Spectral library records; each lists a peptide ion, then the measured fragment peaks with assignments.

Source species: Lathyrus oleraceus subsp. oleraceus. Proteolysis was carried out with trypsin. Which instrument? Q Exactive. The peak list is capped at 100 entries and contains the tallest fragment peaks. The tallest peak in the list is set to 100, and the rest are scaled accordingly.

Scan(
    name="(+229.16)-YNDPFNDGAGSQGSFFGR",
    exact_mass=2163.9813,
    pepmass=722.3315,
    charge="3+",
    mz_values=np.array([110.072,112.087,120.081,136.076,145.061,158.092,172.108,173.056,173.149,175.118,181.061,185.092,196.061,207.113,213.051,215.114,216.098,217.133,230.077,230.170,231.134,232.140,235.108,238.082,244.093,245.127,247.197,253.249,255.109,255.252,257.260,259.268,262.118,267.149,270.072,273.119,287.098,292.129,294.167,295.104,301.244,307.141,312.177,329.238,330.140,357.155,359.171,362.182,365.238,371.167,375.167,376.275,379.208,390.693,393.233,395.167,424.711,457.172,474.198,479.283,507.276,524.258,524.303,526.278,547.229,548.253,550.318,576.298,602.300,604.296,605.277,613.308,621.303,622.303,631.378,653.302,670.330,675.366,701.367,702.329,719.355,781.363,798.390,838.429,866.424,885.420,911.504,924.430,942.441,980.465,1013.484,1070.501,1095.496,1152.513,1185.528,1287.726,1299.575,1442.847,1701.138,1917.630]),
    intensity_values=np.array([3,2,33,2,3,8,2,2,2,13,1,2,2,2,2,4,3,4,7,22,3,11,2,2,1,1,1,23,4,19,12,10,1,2,2,2,2,2,1,1,1,2,12,1,1,1,2,5,3,3,2,5,7,2,9,2,2,3,3,3,19,2,3,6,4,2,4,3,1,3,4,5,3,100,3,1,22,2,1,4,23,8,6,10,14,7,1,2,17,2,3,8,1,2,1,1,2,3,1,1]),
    annotation=["","imm. R-17","imm. F","imm. Y","GS internal","y1-17","","DG internal","","y1","","","","SF-28 internal","","y2-17","SQ internal","PF-28 internal","ND internal","tag ion","","y2","SF internal","","DGA internal","PF internal","","","GSQ-18 internal","","","","FN internal","","","GSQ internal","NDG internal","GSF internal","","","","","","","GSQG internal","","PFN internal","y3-17","a1","","","","y3","y7-18^2","b1","","","","NDPF internal","a2","b2","","","y4","","","","","","b3-18","b3-17","y5","","b3","","y6-17","y6","","","b4-17","b4","y7-17","y7","a5","b5","y8","","y9-18","y9","b6","y10","y11","b7","b8","y12","","y13","","",""]
)
Match probability: 99%

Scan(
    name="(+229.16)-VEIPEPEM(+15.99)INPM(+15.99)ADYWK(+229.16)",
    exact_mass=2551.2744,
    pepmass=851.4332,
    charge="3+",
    mz_values=np.array([120.081,136.076,153.102,159.092,167.081,169.133,173.149,175.119,181.097,186.153,188.159,195.077,197.128,199.108,212.103,213.087,219.080,227.102,230.170,233.132,245.095,248.139,252.134,253.248,255.256,257.262,259.268,261.087,261.126,264.134,270.108,273.213,278.113,288.203,301.243,310.139,311.172,313.243,315.259,316.132,329.238,334.106,343.254,351.311,356.127,365.218,367.161,374.138,375.169,376.275,430.286,431.159,433.192,447.155,453.198,457.274,458.281,459.231,473.328,487.221,490.319,502.230,529.319,530.223,537.266,543.370,545.326,553.355,562.355,566.228,570.360,571.365,587.337,601.268,604.363,618.218,624.427,642.403,668.417,701.412,725.418,769.466,771.443,797.460,840.444,911.482,968.503,983.522,994.519,995.541,1005.554,1023.555,1091.572,1106.591,1155.564,1170.592,1191.681,1205.611,1216.588,1825.912]),
    intensity_values=np.array([2,5,8,6,3,3,3,3,9,2,3,4,2,10,3,2,3,33,57,5,15,2,2,38,42,39,30,4,2,2,2,2,2,7,12,7,3,2,3,4,18,3,5,3,4,2,8,30,3,43,12,9,2,2,3,2,100,2,9,3,3,2,4,2,3,19,2,2,37,2,2,88,2,3,4,4,2,4,12,8,37,19,5,86,17,22,4,2,6,4,3,17,32,4,3,3,3,3,2,4]),
    annotation=["","imm. Y","","imm. W","","","","","","","","","","PE-28 internal","NP internal","","M(+15.99)A internal","PE internal","tag ion","M(+15.99)I-28 internal","PM(+15.99) internal","","","","","","","","M(+15.99)I internal","","","","","","a1","","","","","PM(+15.99)A internal","b1","M(+15.99)AD internal","","","PEM(+15.99)-18 internal","","","PEM(+15.99) internal","M(+15.99)IN internal","y1","a2","PM(+15.99)AD internal","","","PEPE internal","","b2","","","PEM(+15.99)I internal","","","","","","a3","y2-17","b3-18","y2","","","b3","","PEM(+15.99)IN internal","","","","","b4","","y3","a5","","b5","y4","y5","","","y6-64","","b7-18","b7","y7-64","b8-64","y7","b8","","y8-64","",""]
)
Match probability: 99%